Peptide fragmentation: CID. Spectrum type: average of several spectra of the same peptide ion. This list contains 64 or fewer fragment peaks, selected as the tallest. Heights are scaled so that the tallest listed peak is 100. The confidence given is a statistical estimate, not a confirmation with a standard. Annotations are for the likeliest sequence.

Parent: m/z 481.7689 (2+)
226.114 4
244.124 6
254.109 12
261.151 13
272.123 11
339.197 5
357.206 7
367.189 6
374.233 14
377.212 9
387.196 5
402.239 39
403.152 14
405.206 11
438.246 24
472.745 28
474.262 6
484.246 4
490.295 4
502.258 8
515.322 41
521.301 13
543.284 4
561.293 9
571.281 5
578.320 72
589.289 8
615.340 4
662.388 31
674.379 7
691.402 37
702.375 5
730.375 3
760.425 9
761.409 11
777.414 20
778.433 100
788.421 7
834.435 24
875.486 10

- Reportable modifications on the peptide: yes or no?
  No, none to report.

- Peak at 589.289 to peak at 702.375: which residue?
  The match is leucine or isoleucine (L/I): gap 113.086, residue mass 113.084.

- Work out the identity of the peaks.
  261.151: y2 +NK
374.233: y3 +I
521.301: y4 +F
578.320: y5 +G
691.402: y6 +I
778.433: y7 +S
875.486: y8 +P
438.246: y8 2+
272.123: b3 +SPS
589.289: b6 +IGF
702.375: b7 +I
357.206: y3-NH3
561.293: y5-NH3
674.379: y6-NH3
760.425: y7-H2O
761.409: y7-NH3
254.109: b3-H2O
367.189: b4-H2O
571.281: b6-H2O
244.124: a3
405.206: int SIGF
502.258: int PSIGF
615.340: int PSIGFI

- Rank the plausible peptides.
  SPSIGFINK
Estimated confidence: 0.99
Other candidates: nothing close

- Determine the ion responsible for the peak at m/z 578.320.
  Ion: y5. m/z: 578.320. Corresponds to the last 5 residues (GFINK), charge 1+.

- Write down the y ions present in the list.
  y2, y3, y4, y5, y6, y7 and y8.

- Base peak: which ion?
  The ion observed at m/z 778.433 is y7. It represents the last 7 residues (SIGFINK), charge 1+.